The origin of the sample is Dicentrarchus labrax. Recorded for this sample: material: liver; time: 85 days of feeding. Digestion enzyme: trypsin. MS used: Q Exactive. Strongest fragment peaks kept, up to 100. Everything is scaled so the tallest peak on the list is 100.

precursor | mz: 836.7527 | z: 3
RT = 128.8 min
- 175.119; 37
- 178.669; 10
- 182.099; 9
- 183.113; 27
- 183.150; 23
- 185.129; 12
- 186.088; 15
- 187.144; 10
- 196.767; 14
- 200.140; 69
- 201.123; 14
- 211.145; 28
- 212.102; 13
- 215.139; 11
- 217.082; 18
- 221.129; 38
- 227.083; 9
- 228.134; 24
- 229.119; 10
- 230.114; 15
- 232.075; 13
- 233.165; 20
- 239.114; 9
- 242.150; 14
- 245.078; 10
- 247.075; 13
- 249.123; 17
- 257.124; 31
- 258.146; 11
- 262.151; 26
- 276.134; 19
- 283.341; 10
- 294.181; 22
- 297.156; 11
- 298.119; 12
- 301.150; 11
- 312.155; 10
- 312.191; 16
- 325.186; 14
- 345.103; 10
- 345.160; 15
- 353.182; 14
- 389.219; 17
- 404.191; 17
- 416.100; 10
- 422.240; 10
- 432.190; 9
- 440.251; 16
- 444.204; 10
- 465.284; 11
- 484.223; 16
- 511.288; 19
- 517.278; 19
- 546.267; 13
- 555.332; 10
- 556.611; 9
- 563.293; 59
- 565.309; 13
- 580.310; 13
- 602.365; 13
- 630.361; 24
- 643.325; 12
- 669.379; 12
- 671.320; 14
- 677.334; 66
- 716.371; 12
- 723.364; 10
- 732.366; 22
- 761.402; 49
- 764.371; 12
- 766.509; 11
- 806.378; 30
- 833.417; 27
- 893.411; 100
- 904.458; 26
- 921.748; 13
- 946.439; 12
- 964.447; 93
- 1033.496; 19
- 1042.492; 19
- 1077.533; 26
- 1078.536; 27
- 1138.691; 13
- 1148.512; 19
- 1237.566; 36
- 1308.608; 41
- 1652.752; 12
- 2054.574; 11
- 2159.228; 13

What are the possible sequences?
LFQQLMPLTQAC[+57.0215]LASENPYQR
Confidence: 99%
Lower-ranked matches: -

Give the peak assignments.
- 175.12: y1
- 233.17: a2
- 294.18: PLT-H2O internal
- 301.15: TQA internal
- 312.19: PLT internal
- 345.16: AC[+57.0215]L internal
- 389.22: b3
- 404.19: FQQ internal
- 432.19: C[+57.0215]LAS internal
- 440.25: PLTQ internal
- 511.29: PLTQA internal
- 517.28: b4
- 546.27: y4-NH3
- 563.29: y4
- 602.37: a5
- 630.36: b5
- 671.32: PLTQAC[+57.0215] internal
- 677.33: y5
- 761.40: b6
- 806.38: y6
- 893.41: y7
- 946.44: y8-H2O
- 964.45: y8
- 1077.53: y9
- 1078.54: y9 M+1
- 1237.57: y10
- 1308.61: y11

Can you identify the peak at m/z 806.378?
The peak at m/z 806.378 is the ion y6, which here means the last 6 residues (ENPYQR), charge 1+.

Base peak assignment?
The signal at m/z 893.411 is annotated y7: the last 7 residues (SENPYQR), charge 1+.

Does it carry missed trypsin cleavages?
None present.